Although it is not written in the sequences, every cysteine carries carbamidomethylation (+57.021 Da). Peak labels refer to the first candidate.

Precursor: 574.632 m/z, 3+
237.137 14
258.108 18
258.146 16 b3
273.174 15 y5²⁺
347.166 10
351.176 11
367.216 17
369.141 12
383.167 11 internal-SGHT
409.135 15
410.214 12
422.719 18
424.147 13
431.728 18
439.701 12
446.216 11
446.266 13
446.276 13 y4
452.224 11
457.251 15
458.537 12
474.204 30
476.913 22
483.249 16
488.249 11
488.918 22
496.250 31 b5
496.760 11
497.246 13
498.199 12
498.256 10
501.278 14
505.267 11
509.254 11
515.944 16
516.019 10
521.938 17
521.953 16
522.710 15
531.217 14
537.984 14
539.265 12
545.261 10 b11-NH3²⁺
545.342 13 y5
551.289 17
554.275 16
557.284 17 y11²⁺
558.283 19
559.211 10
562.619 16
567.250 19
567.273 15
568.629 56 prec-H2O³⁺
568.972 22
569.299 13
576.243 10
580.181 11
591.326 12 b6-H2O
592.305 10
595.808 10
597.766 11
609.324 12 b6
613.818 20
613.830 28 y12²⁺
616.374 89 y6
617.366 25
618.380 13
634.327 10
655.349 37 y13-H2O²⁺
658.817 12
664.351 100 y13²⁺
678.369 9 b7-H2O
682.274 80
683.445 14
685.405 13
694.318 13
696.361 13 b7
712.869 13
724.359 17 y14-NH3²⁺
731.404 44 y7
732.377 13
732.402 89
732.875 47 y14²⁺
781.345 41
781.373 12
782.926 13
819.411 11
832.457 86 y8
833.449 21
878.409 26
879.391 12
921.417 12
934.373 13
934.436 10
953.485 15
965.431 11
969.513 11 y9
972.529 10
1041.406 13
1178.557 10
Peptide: ASVHTLSGHTN(deam)AVATVR 99%
Elemental formula: C72H120N24O25
Calculated monoisotopic mass: 1720.8856 Da
Intensity explained: 35%
Bonds covered: 11 of 16
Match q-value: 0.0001
From protein: Pleiotropic regulator 1 (PLRG1, O43660)
Position in protein: 321-337
Residues whose order the peaks leave open: A1-V3, A14-R17

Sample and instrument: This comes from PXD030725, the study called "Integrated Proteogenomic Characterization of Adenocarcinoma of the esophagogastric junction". The sample derives from Homo sapiens. Recorded for this sample: material: esophagogastric junction tissue. The sample was digested using trypsin. Acquisition instrument: autoflex.